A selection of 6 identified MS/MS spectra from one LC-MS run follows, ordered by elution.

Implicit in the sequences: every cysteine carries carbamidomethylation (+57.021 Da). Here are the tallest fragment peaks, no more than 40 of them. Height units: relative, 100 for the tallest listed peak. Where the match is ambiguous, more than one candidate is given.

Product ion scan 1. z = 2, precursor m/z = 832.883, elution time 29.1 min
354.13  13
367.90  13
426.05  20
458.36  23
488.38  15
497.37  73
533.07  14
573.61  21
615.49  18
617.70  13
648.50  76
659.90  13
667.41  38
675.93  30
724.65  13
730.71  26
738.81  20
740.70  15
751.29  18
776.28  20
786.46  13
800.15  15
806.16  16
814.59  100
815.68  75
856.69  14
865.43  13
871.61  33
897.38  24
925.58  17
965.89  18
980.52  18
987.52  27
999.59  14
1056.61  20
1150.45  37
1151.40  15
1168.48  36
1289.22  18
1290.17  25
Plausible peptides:
* TSLCFGQMNEPPGAR	probable
Matched intensity: 32% | Measured neutral mass: 1663.751 Da
Ions assigned:
mz,ion
497.37,y5
648.50,b6-H2O
740.70,y7
871.61,y8
925.58,b8
999.59,y9
1056.61,y10
1150.45,b10-H2O
1151.40,b10-H2O iso1
1168.48,b10

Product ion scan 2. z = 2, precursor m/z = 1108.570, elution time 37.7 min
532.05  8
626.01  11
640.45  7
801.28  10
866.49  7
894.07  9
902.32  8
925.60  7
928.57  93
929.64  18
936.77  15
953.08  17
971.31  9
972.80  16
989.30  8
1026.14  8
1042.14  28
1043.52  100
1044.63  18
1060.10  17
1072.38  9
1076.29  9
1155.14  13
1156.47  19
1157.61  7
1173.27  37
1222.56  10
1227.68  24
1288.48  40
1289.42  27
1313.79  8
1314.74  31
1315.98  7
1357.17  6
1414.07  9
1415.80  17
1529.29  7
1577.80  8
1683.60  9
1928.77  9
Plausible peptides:
* VLLCDEATSALDPNTTAGVLR	probable
Matched intensity: 67% | Measured neutral mass: 2215.125 Da
Ions assigned:
mz,ion
801.28,b7
902.32,b8
928.57,y9
929.64,y9 iso1
971.31,b9-H2O
989.30,b9
1043.52,y10
1044.63,y10 iso1
1156.47,y11
1157.61,y11 iso1
1173.27,b11
1227.68,y12
1288.48,b12
1289.42,b12 iso1
1314.74,y13
1415.80,y14
1683.60,b16-H2O
1928.77,b19

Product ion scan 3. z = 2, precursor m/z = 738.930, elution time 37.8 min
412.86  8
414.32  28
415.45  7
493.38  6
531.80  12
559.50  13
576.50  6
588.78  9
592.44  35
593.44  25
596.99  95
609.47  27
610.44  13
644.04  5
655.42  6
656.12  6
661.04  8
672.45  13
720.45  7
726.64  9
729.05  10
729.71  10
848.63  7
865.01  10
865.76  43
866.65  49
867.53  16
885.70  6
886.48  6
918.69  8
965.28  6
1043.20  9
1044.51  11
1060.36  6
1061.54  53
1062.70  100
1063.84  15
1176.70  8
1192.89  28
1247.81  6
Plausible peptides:
* GVQPPINVLPSLSR	probable
Matched intensity: 28% | Measured neutral mass: 1475.845 Da
Ions assigned:
mz,ion
559.50,y5
592.44,b6
596.99,y11++
655.42,y6-NH3
661.04,y12++
672.45,y6
885.70,y8
918.69,b9
1192.89,y11

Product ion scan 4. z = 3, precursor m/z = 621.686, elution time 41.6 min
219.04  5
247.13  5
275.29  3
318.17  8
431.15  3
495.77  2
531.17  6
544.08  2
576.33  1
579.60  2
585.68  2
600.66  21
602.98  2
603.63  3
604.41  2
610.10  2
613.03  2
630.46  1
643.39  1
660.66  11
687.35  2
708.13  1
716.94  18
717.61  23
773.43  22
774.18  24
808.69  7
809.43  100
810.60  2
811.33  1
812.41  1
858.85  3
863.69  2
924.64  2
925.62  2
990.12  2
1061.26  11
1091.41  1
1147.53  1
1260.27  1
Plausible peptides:
* M[Oxidation]VAILDNPYILITDKK	secure
Matched intensity: 63% | Measured neutral mass: 1862.036 Da
Ions assigned:
mz,ion
219.04,a2
247.13,b2
275.29,y2
318.17,b3
431.15,b4
660.66,y11++
716.94,y12++
717.61,y6
773.43,b7
809.43,y14++

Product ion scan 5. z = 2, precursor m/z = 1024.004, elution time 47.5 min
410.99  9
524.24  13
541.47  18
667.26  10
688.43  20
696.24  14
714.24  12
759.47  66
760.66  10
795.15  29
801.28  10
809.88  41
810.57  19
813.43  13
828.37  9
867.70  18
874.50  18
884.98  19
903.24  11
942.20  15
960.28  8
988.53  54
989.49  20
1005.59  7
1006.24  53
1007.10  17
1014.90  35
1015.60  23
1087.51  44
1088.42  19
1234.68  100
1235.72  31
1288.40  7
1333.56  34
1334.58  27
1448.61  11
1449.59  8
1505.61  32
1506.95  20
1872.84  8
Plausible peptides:
* ELADLGDVFVNDAFGTAHR	secure
Matched intensity: 76% | Measured neutral mass: 2045.993 Da
Ions assigned:
mz,ion
524.24,b5-H2O or y5-NH3
541.47,y5
667.26,y12++
688.43,y6
696.24,b7-H2O
714.24,b7
759.47,y7
760.66,y7 iso1
809.88,y15++
813.43,b8
867.70,y16++
874.50,y8
903.24,y17++
988.53,y9
989.49,y9 iso1
1014.90,precursor-H2O++
1087.51,y10
1088.42,y10 iso1
1234.68,y11
1235.72,y11 iso1
1288.40,b12
1333.56,y12
1334.58,y12 iso1
1448.61,y13
1449.59,y13 iso1
1505.61,y14
1506.95,b14
1872.84,b18

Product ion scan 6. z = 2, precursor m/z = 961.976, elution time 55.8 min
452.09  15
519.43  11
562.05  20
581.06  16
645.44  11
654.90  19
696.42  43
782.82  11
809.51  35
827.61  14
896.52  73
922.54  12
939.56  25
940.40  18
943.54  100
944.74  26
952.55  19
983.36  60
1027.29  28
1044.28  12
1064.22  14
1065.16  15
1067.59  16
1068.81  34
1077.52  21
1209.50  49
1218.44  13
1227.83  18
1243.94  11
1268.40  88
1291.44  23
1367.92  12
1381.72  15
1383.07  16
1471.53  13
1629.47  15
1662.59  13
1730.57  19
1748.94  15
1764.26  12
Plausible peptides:
* DVLDIVGDLSSLDENYR	secure
Matched intensity: 45% | Measured neutral mass: 1921.937 Da
Ions assigned:
mz,ion
452.09,y3
581.06,y4
696.42,y5
809.51,y6
896.52,y7
922.54,b9-H2O
983.36,y8
1027.29,b10
1209.50,b12-H2O
1268.40,y11
1471.53,b14
1748.94,b16

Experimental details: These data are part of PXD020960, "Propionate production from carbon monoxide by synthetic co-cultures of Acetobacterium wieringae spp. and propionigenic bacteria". The study's record names Acetobacterium wieringae and Anaerotignum neopropionicum DSM 3847. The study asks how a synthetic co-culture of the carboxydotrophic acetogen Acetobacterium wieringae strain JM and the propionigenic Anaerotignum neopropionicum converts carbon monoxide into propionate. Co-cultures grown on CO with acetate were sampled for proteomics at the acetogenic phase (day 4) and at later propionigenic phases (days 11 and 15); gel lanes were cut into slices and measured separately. Experimental condition: strain: Acetobacterium wieringae strain JM + Anaerotignum neopropionicum DSM 3847; material: cell pellet; treatment: carbon monoxide with 20 mM acetate; medium: basal medium with 1 mM formate, 0.1 g/L yeast extract, 20 mM acetate, CO/N2/CO2 (50:30:20) headspace; time: day 15; extract: SDS lysate, in-gel trypsin digest; fraction: gel slice 2. Digestion protease: trypsin. Spectra were recorded on LTQ Orbitrap using CID fragmentation. The fragment scans are low resolution (about ±0.5 m/z).